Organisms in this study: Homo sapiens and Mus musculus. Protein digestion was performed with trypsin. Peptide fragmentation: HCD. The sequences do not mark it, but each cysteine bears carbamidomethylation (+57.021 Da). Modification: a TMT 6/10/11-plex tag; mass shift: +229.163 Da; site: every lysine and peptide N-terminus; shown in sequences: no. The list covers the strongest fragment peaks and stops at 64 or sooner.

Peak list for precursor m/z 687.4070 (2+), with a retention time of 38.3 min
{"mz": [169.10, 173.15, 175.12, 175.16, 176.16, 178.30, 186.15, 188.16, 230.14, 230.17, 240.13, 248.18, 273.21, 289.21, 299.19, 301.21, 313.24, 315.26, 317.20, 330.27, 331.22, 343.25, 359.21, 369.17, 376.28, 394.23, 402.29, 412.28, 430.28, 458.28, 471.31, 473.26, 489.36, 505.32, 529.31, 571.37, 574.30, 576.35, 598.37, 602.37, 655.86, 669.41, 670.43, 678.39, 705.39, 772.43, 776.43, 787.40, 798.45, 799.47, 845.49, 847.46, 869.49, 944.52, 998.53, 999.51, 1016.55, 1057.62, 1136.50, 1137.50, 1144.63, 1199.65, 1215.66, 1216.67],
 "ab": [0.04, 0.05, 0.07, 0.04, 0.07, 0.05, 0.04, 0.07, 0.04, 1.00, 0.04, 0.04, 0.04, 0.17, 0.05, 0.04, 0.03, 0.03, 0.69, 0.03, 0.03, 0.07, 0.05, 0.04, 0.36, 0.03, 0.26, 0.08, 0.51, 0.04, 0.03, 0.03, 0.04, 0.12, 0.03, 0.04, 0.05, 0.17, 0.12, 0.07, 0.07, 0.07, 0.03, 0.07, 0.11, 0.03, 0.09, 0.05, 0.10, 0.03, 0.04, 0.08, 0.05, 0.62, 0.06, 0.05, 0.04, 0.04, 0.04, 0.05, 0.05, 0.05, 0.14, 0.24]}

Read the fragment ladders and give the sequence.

A neutral mass of 1372.799 Da follows from the precursor at m/z 687.4070 with charge 2+.

y ladder (C-terminus first), start = water + proton (19.018):
y1 376.28: +357.26 = K(+229.16)
y2 505.32: +129.04 = E
y3 576.35: +71.03 = A
y4 705.39: +129.04 = E
y5 776.43: +71.04 = A
y6 847.46: +71.03 = A
y7 944.52: +97.06 = P
y8 1057.62: +113.10 = L/I
Taking the last y ion from MH+ leaves 316.19 = S with the terminal +229.16

b ions, from the N-terminus, starting at a proton (1.007):
b1 317.20: +316.19 = S with the terminal +229.16
b2 430.28: +113.08 = L/I
b4 598.37: +168.09 = a gap that fits A + P (order open)
b5 669.41: +71.04 = A
b6 798.45: +129.04 = E
b7 869.49: +71.04 = A
b8 998.53: +129.04 = E
Interval from the last b ion to the full peptide (MH+ less H2O): 357.27 = K(+229.16)

This spectrum was matched to SLPAAEAEK, which has a computed mass of 1372.797 Da. Telling L from I takes more than these masses.

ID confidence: 99%
Matched peaks: 230.17 = cleaved tag; 317.20 = b1; 944.52 = y7; 430.28 = b2; 376.28 = y1; 402.29 = a2; 289.21 = a1; 576.35 = y3; 505.32 = y2; 598.37 = b4; 705.39 = y4; 798.45 = b6; 776.43 = y5; 412.28 = b2-H2O; 847.46 = y6; 669.41 = b5; 678.39 = precursor-H2O++; 998.53 = b8; 869.49 = b7; 1057.62 = y8; 169.10 = int PA; 240.13 = int PAA; 369.17 = int PAAE; 529.31 = y8++